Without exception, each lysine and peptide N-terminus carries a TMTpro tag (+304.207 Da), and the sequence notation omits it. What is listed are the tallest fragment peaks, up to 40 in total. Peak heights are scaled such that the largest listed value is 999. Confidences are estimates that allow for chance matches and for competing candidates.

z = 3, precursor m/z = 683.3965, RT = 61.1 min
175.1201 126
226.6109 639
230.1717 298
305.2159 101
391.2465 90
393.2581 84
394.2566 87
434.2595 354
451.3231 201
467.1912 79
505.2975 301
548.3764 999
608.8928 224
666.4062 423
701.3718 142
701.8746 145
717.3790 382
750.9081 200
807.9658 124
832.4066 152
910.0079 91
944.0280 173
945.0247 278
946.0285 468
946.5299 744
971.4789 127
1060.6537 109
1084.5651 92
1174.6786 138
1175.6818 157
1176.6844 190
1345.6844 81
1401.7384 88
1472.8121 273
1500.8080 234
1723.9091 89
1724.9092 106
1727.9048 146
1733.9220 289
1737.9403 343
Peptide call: EAPDDRLQTAVPK 99%
Elemental formula: C77[13C]14H152N20[15N]4O28
Calculated mass: 2047.1559 Da
Precursor mass error: +5.7 ppm
Intensity explained: 49%
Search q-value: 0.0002
Taxon: Mus musculus
Residues whose order the peaks leave open: P3-D4, R6-A10
Marked peaks:
305.2159,intact tag
434.2595,b1+
451.3231,y1+
505.2975,b2+
548.3764,y2+
608.8928,y8++
666.4062,y9++
701.3718,b10++
701.8746,b10++ 13C
717.3790,b4+
750.9081,b11++
807.9658,y12++
832.4066,b5+
971.4789,b6-NH3+
1084.5651,b7-NH3+
1401.7384,b10+
1472.8121,a11+
1500.8080,b11+

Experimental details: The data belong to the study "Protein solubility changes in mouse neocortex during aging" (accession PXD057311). Sample origin: Mus musculus. Protein cleavage by trypsin. MS2 spectra: HCD, acquired on Orbitrap Exploris 480.